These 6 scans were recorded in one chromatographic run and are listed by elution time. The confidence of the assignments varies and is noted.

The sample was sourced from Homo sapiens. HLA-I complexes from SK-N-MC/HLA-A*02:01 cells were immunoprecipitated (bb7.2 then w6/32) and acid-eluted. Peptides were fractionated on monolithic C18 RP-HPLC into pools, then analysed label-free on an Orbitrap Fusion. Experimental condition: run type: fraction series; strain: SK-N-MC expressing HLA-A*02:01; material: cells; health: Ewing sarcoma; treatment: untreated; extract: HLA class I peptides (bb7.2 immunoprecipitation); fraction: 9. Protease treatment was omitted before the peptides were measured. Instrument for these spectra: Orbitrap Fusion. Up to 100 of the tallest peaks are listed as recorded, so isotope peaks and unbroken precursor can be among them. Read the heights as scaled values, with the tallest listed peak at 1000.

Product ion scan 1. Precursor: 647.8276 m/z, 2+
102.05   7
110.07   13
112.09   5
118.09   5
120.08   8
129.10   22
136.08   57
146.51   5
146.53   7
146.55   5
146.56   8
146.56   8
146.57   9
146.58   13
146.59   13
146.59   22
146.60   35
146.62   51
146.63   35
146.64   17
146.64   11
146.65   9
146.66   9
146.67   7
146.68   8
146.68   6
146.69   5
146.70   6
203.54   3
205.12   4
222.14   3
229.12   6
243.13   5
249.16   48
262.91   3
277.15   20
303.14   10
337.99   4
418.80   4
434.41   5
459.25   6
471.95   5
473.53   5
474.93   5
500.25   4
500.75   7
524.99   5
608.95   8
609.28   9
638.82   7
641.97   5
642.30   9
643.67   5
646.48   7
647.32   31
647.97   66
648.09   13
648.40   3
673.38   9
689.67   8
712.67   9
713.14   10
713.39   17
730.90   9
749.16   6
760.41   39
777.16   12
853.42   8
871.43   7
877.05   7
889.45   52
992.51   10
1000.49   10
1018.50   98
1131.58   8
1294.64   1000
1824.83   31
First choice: YLEESTIRHF
Reliability: likely
Alternatives: YLEELNFRNP [unlikely]
More than one sequence is compatible with the scan.
Peak labels (first sequence):
* 102.05 = immonium E
* 110.07 = immonium H
* 112.09 = immonium R-NH3
* 120.08 = immonium F
* 136.08 = immonium Y
* 249.16 = a2
* 277.15 = b2
* 303.14 = y2
* 459.25 = y3
* 500.75 = y8-H2O^2+
* 638.82 = prec-H2O^2+
* 673.38 = y5
* 760.41 = y6
* 871.43 = y7-H2O
* 889.45 = y7
* 992.51 = b8
* 1000.49 = y8-H2O
* 1018.50 = y8
* 1131.58 = y9
* 1294.64 = prec

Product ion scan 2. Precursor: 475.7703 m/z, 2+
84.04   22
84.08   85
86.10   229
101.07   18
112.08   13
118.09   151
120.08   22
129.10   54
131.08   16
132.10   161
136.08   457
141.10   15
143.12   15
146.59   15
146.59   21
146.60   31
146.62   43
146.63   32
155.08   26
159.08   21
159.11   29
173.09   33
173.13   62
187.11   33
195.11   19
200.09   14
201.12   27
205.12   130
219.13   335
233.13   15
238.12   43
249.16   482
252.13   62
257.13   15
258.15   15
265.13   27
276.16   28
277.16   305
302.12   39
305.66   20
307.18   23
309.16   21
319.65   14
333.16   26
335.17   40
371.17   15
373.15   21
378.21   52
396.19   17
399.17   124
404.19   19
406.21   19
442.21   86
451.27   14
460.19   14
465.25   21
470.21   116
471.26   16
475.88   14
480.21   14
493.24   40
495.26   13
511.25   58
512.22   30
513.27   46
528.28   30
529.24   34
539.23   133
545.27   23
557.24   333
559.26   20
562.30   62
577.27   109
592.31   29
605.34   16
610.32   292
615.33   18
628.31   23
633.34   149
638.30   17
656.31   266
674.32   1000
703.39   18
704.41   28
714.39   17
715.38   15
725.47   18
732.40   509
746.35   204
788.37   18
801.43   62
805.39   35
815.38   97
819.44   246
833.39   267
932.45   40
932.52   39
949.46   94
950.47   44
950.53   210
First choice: KTFGQAVSL
Reliability: confident
Peak labels:
* 84.04 = immonium Q-NH3
* 84.08 = immonium K-NH3
* 86.10 = immonium L/I
* 101.07 = immonium Q
* 120.08 = immonium F
* 132.10 = y1
* 201.12 = y2-H2O
* 219.13 = y2
* 257.13 = int(GQA)
* 258.15 = int(AVS)
* 333.16 = int(FGQ)
* 404.19 = int(FGQA)
* 545.27 = b5-NH3
* 562.30 = b5
* 605.34 = a6
* 615.33 = b6-H2O
* 633.34 = b6
* 704.41 = a7
* 714.39 = b7-H2O
* 715.38 = b7-NH3
* 732.40 = b7
* 801.43 = b8-H2O
* 819.44 = b8
* 950.53 = prec

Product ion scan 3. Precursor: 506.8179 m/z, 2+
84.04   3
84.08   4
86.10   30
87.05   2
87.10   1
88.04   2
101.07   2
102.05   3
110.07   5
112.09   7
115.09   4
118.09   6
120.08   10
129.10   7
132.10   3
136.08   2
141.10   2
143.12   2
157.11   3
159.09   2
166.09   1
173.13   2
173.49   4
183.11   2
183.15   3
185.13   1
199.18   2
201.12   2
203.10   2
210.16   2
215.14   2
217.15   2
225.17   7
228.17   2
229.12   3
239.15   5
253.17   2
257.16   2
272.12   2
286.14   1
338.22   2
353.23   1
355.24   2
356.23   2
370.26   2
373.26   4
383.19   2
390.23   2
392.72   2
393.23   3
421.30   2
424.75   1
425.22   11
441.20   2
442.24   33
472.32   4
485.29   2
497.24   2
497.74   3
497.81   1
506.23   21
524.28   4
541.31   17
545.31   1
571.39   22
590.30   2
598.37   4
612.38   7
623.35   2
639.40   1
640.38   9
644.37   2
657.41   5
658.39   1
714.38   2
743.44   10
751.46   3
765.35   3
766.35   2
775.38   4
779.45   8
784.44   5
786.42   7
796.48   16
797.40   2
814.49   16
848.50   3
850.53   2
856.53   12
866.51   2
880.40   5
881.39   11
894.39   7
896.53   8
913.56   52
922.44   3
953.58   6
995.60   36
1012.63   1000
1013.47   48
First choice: RLGDVVRVV
Reliability: probable
Peak labels:
* 86.10 = immonium L/I
* 87.10 = immonium L/I isotope
* 88.04 = immonium D
* 112.09 = immonium R-NH3
* 118.09 = y1
* 217.15 = y2
* 253.17 = b2-NH3
* 355.24 = y3-H2O
* 356.23 = y3-NH3
* 373.26 = y3
* 390.23 = b7-NH3^2+
* 425.22 = b4-NH3
* 442.24 = b4
* 472.32 = y4
* 497.81 = prec-H2O^2+
* 524.28 = b5-NH3
* 541.31 = b5
* 571.39 = y5
* 612.38 = a6
* 623.35 = b6-NH3
* 640.38 = b6
* 743.44 = y7
* 779.45 = b7-NH3
* 796.48 = b7
* 856.53 = y8
* 1012.63 = prec

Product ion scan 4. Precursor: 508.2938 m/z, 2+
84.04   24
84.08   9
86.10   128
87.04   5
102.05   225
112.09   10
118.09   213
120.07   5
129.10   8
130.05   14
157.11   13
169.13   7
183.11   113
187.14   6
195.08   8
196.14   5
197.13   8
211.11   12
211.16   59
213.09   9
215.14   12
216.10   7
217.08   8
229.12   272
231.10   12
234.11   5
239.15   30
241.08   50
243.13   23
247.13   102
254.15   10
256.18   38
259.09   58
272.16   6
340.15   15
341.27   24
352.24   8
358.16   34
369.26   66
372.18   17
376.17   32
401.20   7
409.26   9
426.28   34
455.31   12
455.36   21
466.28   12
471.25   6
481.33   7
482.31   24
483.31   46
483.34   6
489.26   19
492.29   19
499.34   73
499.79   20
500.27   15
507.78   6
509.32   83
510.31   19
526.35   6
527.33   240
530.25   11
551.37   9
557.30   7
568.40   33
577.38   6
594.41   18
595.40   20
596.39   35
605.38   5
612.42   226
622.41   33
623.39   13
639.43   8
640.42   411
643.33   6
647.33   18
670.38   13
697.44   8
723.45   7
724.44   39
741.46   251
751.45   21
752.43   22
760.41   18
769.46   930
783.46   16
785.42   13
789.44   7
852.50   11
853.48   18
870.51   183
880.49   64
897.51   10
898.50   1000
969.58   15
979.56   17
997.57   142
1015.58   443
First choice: RVIGTLEEV
Reliability: confident
Peak labels:
* 86.10 = immonium L/I
* 102.05 = immonium E
* 112.09 = immonium R-NH3
* 118.09 = y1
* 187.14 = int(TL-CO)
* 197.13 = int(TL-H2O)
* 215.14 = int(TL)
* 229.12 = y2-H2O
* 231.10 = int(EE-CO)
* 239.15 = b2-NH3
* 241.08 = int(EE-H2O)
* 243.13 = int(LE)
* 247.13 = y2
* 254.15 = int(IGT-H2O)
* 256.18 = b2
* 259.09 = int(EE)
* 272.16 = int(IGT)
* 341.27 = a3
* 352.24 = b3-NH3
* 358.16 = y3-H2O
* 369.26 = b3
* 372.18 = int(LEE)
* 376.17 = y3
* 401.20 = int(GTLE)
* 409.26 = b4-NH3
* 426.28 = b4
* 471.25 = y4-H2O
* 489.26 = y4
* 499.34 = a5
* 499.79 = prec-NH3^2+
* 527.33 = b5
* 612.42 = a6
* 622.41 = b6-H2O
* 623.39 = b6-NH3
* 640.42 = b6
* 647.33 = y6
* 741.46 = a7
* 751.45 = b7-H2O
* 752.43 = b7-NH3
* 760.41 = y7
* 769.46 = b7
* 870.51 = a8
* 880.49 = b8-H2O
* 898.50 = b8
* 1015.58 = prec

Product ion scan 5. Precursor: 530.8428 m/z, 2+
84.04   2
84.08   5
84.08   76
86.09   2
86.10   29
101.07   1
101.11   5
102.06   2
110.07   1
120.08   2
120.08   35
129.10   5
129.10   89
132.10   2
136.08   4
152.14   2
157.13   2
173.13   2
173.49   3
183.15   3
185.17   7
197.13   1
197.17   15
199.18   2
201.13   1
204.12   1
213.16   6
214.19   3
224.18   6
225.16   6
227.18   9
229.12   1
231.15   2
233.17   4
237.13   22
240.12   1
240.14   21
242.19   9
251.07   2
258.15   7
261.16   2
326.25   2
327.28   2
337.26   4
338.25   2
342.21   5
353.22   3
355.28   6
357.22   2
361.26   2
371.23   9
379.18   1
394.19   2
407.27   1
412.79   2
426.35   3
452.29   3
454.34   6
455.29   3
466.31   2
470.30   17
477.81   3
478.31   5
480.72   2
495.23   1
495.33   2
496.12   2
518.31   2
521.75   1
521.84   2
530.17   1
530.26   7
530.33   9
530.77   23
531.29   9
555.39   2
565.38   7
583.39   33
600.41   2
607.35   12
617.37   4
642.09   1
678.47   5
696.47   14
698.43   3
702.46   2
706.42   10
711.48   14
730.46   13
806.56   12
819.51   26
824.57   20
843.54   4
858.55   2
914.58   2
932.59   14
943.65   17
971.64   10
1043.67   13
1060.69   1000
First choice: KLLVEKIFA
Reliability: probable
Peak labels:
* 84.04 = immonium E-H2O
* 84.08 = immonium K-NH3
* 86.10 = immonium L/I
* 101.11 = a1
* 102.06 = immonium E
* 120.08 = immonium F
* 214.19 = a2
* 224.18 = b2-H2O
* 225.16 = b2-NH3
* 237.13 = y2
* 242.19 = b2
* 327.28 = a3
* 337.26 = b3-H2O
* 338.25 = b3-NH3
* 355.28 = b3
* 412.79 = b7^2+
* 426.35 = a4
* 454.34 = b4
* 477.81 = b8-NH3^2+
* 478.31 = y4
* 521.84 = prec-H2O^2+
* 555.39 = a5
* 565.38 = b5-H2O
* 583.39 = b5
* 607.35 = y5
* 706.42 = y6
* 711.48 = b6
* 806.56 = b7-H2O
* 819.51 = y7
* 824.57 = b7
* 914.58 = y8-H2O
* 932.59 = y8
* 943.65 = a8
* 971.64 = b8
* 1060.69 = prec

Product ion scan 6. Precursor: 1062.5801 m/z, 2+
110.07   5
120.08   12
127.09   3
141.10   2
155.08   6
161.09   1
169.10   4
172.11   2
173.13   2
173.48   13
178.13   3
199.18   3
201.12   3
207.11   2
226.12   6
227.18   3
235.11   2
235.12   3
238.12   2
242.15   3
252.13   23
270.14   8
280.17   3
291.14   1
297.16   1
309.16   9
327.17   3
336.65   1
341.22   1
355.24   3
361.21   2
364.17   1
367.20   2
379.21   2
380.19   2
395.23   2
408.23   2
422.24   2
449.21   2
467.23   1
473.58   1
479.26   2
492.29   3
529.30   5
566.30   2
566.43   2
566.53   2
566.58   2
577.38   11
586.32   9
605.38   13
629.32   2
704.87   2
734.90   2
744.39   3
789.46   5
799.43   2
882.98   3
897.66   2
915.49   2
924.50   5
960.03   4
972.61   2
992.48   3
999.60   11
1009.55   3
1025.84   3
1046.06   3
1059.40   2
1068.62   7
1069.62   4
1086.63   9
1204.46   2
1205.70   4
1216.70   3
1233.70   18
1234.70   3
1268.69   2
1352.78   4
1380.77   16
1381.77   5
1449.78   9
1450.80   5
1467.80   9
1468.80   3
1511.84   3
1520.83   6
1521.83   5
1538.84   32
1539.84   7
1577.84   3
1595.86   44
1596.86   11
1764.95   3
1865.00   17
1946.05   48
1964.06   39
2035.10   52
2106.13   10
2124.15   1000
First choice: LLLGAHPSPLSFFSAGPATVAA
Reliability: probable
Peak labels:
* 110.07 = immonium H
* 120.08 = immonium F
* 161.09 = y2
* 199.18 = a2
* 226.12 = int(AGP)
* 227.18 = b2
* 242.15 = y3-H2O
* 252.13 = int(PAT-H2O)
* 270.14 = int(PAT)
* 297.16 = int(AGPA)
* 327.17 = int(GPAT)
* 355.24 = int(LLGA)
* 361.21 = y4
* 379.21 = int(LGAH)
* 395.23 = int(PSPL)
* 529.30 = y6
* 577.38 = a6
* 586.32 = y7
* 605.38 = b6
* 744.39 = y9
* 789.46 = b8
* 999.60 = b10
* 1068.62 = b11-H2O
* 1069.62 = b11-H2O isotope
* 1086.63 = b11
* 1205.70 = a12
* 1233.70 = b12
* 1234.70 = b12 isotope
* 1352.78 = a13
* 1380.77 = b13
* 1381.77 = b13 isotope
* 1449.78 = b14-H2O
* 1450.80 = b14-H2O isotope
* 1467.80 = b14
* 1468.80 = b14 isotope
* 1520.83 = b15-H2O
* 1521.83 = b15-H2O isotope
* 1538.84 = b15
* 1539.84 = b15 isotope
* 1577.84 = b16-H2O
* 1595.86 = b16
* 1596.86 = b16 isotope
* 1865.00 = b19
* 1946.05 = b20-H2O
* 1964.06 = b20
* 2035.10 = b21
* 2124.15 = prec